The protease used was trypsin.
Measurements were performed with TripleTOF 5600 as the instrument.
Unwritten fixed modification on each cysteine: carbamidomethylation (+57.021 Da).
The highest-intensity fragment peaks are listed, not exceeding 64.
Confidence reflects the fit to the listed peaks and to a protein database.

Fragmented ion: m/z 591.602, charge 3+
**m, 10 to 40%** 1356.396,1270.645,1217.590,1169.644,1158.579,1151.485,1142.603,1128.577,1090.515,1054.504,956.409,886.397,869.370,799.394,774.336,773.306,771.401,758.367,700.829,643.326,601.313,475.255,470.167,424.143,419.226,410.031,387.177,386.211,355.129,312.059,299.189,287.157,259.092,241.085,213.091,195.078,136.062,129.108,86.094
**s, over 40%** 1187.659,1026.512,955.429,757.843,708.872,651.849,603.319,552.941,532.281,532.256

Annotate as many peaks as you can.
475.255  y4
532.281  y5
603.319  y6
869.370  y8
643.326  y11^2
700.829  y12^2
757.843  y13^2
259.092  b2
386.211  y3-18
771.401  y8-98
1187.659  y11-98
651.849  y12-98^2
708.872  y13-98^2
241.085  b2-18
355.129  b3-18
773.306  b6-18
886.397  b7-18
86.094  Imm-L/I

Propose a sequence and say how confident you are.
EENDFRIS[+79.9663]VAGAQEK (confidence 99%)

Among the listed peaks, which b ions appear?
b2.

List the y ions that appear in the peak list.
y4, y5, y6, y8, y11, y12 and y13.

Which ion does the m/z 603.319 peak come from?
m/z 603.319 is identified as y6, representing the last 6 residues (AGAQEK), charge 1+.